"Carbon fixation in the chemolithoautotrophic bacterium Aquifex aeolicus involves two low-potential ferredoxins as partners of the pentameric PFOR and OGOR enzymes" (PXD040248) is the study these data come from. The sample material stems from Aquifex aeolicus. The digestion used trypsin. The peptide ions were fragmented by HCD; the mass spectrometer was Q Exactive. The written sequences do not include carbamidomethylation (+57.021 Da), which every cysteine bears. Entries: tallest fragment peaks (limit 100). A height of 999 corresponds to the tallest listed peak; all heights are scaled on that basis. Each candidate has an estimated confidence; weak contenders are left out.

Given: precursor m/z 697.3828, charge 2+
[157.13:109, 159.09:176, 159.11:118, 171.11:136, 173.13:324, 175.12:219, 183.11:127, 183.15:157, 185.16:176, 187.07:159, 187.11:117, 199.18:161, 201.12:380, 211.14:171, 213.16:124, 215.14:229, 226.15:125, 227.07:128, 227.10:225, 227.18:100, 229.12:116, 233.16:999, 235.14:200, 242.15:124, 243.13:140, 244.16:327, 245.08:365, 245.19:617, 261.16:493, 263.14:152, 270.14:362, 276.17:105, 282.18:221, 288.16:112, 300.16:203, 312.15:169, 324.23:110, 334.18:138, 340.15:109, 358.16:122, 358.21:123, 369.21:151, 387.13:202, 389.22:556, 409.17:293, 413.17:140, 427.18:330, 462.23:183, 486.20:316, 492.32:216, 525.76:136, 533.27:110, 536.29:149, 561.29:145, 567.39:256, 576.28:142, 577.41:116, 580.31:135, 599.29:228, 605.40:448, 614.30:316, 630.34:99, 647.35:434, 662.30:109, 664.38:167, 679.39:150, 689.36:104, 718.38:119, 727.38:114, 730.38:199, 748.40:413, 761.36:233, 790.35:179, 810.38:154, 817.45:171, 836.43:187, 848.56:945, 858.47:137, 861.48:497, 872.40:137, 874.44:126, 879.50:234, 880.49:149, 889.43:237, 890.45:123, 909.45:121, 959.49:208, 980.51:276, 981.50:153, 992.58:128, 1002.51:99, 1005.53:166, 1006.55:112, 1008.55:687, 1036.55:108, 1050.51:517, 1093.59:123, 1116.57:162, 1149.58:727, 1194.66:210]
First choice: FLQFKPECVLI (0.99)
Elemental formula: C67H104N14O16S
Theoretical neutral mass: 1392.7475 Da
Error: +2.5 ppm
Intensity explained: 27%
Source protein: Lipoate-protein ligase A (lplA, O67557)
Species: Aquifex aeolicus
Observed mass: 1392.751 Da
Specificity: one end was not made by the enzyme
Order not shown by the fragments: F1-L2, P6-C8
Fragment matches:
- 245.19: y2
- 730.38: y6
- 858.47: y7
- 261.16: b2
- 389.22: b3
- 536.29: b4
- 664.38: b5
- 1050.51: b8
- 525.76: b8(2+)
- 1149.58: b9
- 227.18: y2-18
- 1116.57: y9-17
- 647.35: b5-17
- 233.16: a2
- 387.13: int(PEC)
- 486.20: int(PECV)
- 599.29: int(PECVL)